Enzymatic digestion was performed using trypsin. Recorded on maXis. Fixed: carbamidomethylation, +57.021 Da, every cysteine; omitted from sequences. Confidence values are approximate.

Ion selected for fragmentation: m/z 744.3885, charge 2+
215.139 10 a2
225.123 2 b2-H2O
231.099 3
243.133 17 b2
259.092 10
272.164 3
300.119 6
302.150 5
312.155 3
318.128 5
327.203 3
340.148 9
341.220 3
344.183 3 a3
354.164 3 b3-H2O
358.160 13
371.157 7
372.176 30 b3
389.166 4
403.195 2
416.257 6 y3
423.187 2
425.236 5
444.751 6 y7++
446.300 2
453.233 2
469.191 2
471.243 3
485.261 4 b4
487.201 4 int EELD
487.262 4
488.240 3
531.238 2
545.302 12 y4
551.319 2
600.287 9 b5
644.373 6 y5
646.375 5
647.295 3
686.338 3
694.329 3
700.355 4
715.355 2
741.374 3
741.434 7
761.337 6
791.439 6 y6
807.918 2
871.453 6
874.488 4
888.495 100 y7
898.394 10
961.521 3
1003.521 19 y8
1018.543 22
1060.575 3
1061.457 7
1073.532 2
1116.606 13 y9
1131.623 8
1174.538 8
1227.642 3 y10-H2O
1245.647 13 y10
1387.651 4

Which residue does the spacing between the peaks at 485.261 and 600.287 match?
A difference of 115.026 is observed; it matches aspartate (D), residue mass 115.027.

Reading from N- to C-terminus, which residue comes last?
R, that is, arginine.

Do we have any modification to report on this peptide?
Modifications to report: none.

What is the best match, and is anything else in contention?
LEELDPFVEQIR
Chance of being right: 0.99
Probably mixed in: EEVLGSDIAEIVSK/2 at m/z 744.89, with b2 259.092, b3 358.160, y4 446.300, b4 471.243, y6 646.375, y8 874.488, y9 961.521, y10 1018.543, y11 1131.623